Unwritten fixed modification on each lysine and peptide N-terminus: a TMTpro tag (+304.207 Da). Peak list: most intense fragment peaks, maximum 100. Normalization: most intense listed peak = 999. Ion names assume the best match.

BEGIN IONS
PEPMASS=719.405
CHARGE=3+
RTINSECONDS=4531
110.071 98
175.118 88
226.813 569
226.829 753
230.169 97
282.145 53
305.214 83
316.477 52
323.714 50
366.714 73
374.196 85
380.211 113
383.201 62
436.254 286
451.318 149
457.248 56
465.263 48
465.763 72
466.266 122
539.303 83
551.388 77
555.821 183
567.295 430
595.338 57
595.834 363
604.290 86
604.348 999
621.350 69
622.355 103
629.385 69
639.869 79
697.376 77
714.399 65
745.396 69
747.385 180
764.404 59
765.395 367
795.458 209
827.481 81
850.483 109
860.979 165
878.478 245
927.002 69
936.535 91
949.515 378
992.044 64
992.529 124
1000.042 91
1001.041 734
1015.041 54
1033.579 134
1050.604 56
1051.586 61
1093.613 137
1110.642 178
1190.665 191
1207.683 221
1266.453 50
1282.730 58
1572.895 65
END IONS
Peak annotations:
175.118  y1 +R
714.399  y6
827.481  y7 +L
1110.642  y10 +PSV
555.821  y10++
1207.683  y11 +P
604.348  y11++
639.869  y12++ +A
795.458  y15++ +PTL
860.979  y16++ +M
436.254  b1 +M
567.295  b2 +M
765.395  b4 +PT
878.478  b5 +L
949.515  b6 +A
697.376  y6-NH3
1093.613  y10-NH3
1190.665  y11-NH3
595.338  y11-H2O++
595.834  y11-NH3++
1572.895  y15-NH3
747.385  b4-H2O
539.303  a2
850.483  a5
282.145  internal PPS
305.214  intact tag
Putative IDs:
- MMPTLAPPSVLSAPQRR - 99%
PTMs: only the fixed ones | Elemental formula: C88[13C]7H163N25[15N]2O25S2 | Monoisotopic mass: 2155.1930 Da | Measured neutral mass: 2155.193 Da

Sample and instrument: For digestion, trypsin was used. Instrument = Orbitrap Fusion Lumos.